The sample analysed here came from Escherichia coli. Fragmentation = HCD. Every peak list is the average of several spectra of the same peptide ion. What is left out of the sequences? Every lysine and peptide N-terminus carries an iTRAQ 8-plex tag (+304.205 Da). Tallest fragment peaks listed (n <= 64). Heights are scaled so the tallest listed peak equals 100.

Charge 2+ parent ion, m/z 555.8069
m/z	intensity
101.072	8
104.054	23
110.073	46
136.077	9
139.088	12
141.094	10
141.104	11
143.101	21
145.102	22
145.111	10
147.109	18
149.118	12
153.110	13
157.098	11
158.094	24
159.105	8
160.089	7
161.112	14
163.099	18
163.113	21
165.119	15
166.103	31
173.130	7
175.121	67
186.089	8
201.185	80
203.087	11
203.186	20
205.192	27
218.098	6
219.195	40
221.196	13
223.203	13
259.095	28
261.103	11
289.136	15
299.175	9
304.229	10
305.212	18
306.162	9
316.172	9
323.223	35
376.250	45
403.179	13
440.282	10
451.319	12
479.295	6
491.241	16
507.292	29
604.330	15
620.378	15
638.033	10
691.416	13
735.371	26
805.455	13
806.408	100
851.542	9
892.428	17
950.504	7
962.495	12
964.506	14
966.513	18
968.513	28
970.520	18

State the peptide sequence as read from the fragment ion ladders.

The neutral mass of the precursor (m/z 555.8069, 2+) is 1109.599 Da.

y series (read from the C-terminus; start 19.018, water plus a proton):
y1 175.121: +156.103 = R
y2 306.162: +131.041 = M
y4 491.241: +185.079 = a mass that would fit A + N, or G + Q
y5 604.330: +113.089 = L/I
y6 735.371: +131.041 = M
Mass difference, last y ion to MH+: 375.24 = A with the terminal +304.21

Series: b; read from: N-terminus; start: a proton (1.007):
b1 376.250: +375.243 = A with the terminal +304.21
b2 507.292: +131.042 = M
b3 620.378: +113.086 = L/I
b4 691.416: +71.038 = A
b5 805.455: +114.039 = N
Mass difference, last b ion to MH+ minus H2O: 287.14 = a mass that would fit M + R, or T + W

The peptide matched here is AMLANMR; its mass is calculated as 1109.599 Da. Caveat: nothing in these steps tells L from I.

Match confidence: almost certain
Peak annotations: y1+ 175.121; y2+ 306.162; y4+ 491.241; y5+ 604.330; y6+ 735.371; b1+ 376.250; b2+ 507.292; b3+ 620.378; b4+ 691.416; b5+ 805.455; y1-NH3+ 158.094; y2-NH3+ 289.136; y3-NH3+ 403.179; a2+ 479.295; LAN internal 299.175; MLA internal 316.172; imm(M) 104.054; tag ion 305.212